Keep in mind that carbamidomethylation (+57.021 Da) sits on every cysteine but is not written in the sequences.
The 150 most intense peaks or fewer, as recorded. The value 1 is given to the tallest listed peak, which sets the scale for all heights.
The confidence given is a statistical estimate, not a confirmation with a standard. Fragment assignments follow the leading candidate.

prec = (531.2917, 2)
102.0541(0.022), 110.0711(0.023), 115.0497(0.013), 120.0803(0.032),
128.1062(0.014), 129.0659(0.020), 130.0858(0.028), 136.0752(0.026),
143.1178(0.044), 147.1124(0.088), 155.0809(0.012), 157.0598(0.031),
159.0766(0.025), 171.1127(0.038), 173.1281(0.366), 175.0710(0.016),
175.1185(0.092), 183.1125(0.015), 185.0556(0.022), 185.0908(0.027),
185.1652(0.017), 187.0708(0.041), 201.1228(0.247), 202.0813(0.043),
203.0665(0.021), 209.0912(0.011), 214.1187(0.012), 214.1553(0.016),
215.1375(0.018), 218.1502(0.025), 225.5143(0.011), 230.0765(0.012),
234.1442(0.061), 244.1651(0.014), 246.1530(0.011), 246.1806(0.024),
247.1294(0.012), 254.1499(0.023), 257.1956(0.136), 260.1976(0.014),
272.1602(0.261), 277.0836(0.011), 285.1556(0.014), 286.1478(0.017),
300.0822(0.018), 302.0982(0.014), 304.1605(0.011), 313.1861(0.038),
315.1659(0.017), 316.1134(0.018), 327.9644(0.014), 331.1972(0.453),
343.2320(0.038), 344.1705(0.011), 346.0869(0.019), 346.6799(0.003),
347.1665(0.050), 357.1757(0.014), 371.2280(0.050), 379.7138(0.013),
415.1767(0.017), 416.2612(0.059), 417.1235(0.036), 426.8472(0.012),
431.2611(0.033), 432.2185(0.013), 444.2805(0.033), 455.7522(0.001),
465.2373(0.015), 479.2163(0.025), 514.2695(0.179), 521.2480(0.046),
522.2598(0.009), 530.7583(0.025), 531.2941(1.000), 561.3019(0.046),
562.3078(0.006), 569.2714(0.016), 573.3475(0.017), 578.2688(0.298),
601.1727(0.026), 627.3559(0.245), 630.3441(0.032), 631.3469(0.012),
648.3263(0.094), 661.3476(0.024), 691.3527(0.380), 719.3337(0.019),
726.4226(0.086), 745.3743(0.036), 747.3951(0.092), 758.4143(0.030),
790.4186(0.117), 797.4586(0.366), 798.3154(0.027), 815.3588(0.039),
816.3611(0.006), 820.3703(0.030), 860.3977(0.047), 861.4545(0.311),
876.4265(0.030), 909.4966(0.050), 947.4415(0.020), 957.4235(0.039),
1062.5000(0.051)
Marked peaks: [(175.1185, "y1+"), (246.1530, "y2+"), (521.2480, "y4+"), (578.2688, "y5+"), (691.3527, "y6+"), (790.4186, "y7+"), (861.4545, "y8+"), (201.1228, "b2+"), (272.1602, "b3+"), (371.2280, "b4+"), (514.2695, "y5-CH4SO+"), (627.3559, "y6-CH4SO+"), (726.4226, "y7-CH4SO+"), (797.4586, "y8-CH4SO+"), (183.1125, "b2-H2O+"), (254.1499, "b3-H2O+"), (173.1281, "a2+"), (244.1651, "a3+"), (343.2320, "a4+"), (531.2941, "p++")]
Best hit: TVAVIGQM[Oxidation]AR (0.99)
PTMs: oxidation on M8
Error: -1.0 ppm
Share of listed intensity explained: 60%
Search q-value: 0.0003
From protein: Condensin complex subunit 1 C-terminal domain-containing protein (g.12729, A0A1B6ESR5)
Neutral mass: 1060.569 Da
Order taken from the database: T1-V2, Q7-M8
Probable co-eluting peptide: NSDDDAIPSK (2+, m/z 531.24): y1+ 147.1124, b2+ 202.0813, y2+ 234.1442, y3+ 331.1972, y4+ 444.2805, y6+ 630.3441, y7+ 745.3743, y8+ 860.3977

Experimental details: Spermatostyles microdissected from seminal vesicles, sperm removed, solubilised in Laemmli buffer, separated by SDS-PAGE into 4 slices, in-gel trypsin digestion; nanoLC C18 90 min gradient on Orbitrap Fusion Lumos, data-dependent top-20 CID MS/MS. Sample conditions: organism: Cuerna striata; material: spermatostyles (pooled from several males); extract: SDS-PAGE gel slice, in-gel tryptic digest; fraction: gel slice 3. For digestion, trypsin was used. Instrument | Orbitrap Fusion Lumos.